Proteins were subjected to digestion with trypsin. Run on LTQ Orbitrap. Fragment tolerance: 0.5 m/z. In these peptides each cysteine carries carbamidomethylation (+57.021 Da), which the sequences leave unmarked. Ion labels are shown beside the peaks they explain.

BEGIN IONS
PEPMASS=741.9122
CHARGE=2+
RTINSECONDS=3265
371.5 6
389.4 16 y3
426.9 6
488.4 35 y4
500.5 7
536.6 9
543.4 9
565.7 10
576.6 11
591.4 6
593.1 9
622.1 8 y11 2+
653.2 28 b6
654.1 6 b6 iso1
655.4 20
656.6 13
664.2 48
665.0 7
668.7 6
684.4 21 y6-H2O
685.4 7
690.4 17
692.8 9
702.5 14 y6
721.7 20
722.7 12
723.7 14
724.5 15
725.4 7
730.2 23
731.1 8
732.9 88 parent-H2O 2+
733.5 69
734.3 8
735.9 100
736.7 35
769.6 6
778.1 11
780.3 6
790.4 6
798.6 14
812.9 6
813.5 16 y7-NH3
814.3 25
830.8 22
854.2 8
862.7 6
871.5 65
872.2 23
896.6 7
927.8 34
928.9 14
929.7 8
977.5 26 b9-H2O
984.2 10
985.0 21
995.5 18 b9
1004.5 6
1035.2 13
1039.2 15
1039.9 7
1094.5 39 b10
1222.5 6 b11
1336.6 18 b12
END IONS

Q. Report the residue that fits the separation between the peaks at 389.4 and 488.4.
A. The gap is 99.0, which matches valine (V), residue mass 99.1.

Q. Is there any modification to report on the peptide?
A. Yes; cyclisation to pyroglutamate on the N-terminus.

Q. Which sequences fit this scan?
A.
1. [-17.0265]-QEISLVQTIVQNK | 99%

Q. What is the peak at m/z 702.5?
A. That's y6 at m/z 702.5, in other words the last 6 residues (TIVQNK), charge 1+.